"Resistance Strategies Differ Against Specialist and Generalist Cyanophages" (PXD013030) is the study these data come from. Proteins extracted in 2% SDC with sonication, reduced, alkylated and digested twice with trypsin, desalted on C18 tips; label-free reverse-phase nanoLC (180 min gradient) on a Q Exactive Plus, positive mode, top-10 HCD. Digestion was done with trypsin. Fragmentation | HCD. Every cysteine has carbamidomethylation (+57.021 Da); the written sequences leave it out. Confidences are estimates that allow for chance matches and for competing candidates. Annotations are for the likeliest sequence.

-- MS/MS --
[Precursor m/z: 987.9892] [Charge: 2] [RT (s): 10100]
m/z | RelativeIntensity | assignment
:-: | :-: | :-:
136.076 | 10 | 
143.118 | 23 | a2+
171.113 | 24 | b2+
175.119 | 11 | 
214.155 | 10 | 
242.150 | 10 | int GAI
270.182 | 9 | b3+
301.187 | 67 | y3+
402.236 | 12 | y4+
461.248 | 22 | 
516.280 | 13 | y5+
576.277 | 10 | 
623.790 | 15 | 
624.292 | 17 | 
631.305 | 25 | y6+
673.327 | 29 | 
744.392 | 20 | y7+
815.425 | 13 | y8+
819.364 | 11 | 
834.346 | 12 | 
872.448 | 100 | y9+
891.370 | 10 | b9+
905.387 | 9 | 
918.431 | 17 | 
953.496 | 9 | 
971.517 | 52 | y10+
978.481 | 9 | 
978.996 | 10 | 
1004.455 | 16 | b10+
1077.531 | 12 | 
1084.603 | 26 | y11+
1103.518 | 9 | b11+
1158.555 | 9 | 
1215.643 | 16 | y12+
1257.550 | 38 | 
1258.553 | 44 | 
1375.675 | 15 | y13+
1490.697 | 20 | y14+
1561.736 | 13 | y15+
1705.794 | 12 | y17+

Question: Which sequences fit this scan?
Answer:
1. AVVGSADCMLVGAIDNTPGK (confidence 99%)

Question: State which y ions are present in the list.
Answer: y3, y4, y5, y6, y7, y8, y9, y10, y11, y12, y13, y14, y15 and y17.

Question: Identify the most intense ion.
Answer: m/z 872.448 represents y9+, namely the last 9 residues (GAIDNTPGK), charge 1+.

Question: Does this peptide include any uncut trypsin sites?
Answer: None were missed.